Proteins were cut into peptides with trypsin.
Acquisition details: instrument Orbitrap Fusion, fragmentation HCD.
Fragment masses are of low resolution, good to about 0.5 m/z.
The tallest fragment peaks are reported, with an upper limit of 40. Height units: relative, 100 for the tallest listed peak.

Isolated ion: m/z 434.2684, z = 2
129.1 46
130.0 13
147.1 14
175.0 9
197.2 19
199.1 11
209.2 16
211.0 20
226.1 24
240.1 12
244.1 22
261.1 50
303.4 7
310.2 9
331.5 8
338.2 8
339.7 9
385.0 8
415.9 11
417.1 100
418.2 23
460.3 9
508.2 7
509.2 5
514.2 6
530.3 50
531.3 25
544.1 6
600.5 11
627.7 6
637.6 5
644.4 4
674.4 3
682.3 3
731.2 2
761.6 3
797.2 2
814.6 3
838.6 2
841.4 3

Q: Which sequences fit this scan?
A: [Gln->pyro-Glu]-QLIIGVNK, 95%

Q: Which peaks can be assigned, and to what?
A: 129.1 -> y1-H2O+, 147.1 -> y1+, 197.2 -> a2+, 209.2 -> y4++, 244.1 -> y2-NH3+, 261.1 -> y2+, 310.2 -> a3+, 338.2 -> b3+, 417.1 -> y4+, 418.2 -> y4+ iso1, 508.2 -> b5+, 530.3 -> y5+

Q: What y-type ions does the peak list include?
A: y1, y2, y4 and y5.